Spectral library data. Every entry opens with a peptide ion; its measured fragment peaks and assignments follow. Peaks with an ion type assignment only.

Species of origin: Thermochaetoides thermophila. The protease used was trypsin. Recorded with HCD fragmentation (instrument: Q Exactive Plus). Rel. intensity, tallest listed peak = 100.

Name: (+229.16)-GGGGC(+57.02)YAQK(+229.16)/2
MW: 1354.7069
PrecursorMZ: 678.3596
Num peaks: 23
230.170 100 intact tag
287.190 12 b1
344.212 11 b2
376.274 51 y1
401.235 6 b3
458.255 11 b4
504.333 29 y2
575.370 32 y3
590.291 16 a5
618.285 18 b5
669.355 13 prec-H2O++
669.846 27 prec-NH3++
738.435 19 y4
753.351 8 a6
781.349 22 b6
824.389 9 a7
852.385 36 b7
898.468 9 y5
952.448 8 a8
955.478 11 y6
980.443 35 b8
1012.499 9 y7
1069.528 18 y8
Conf.: confident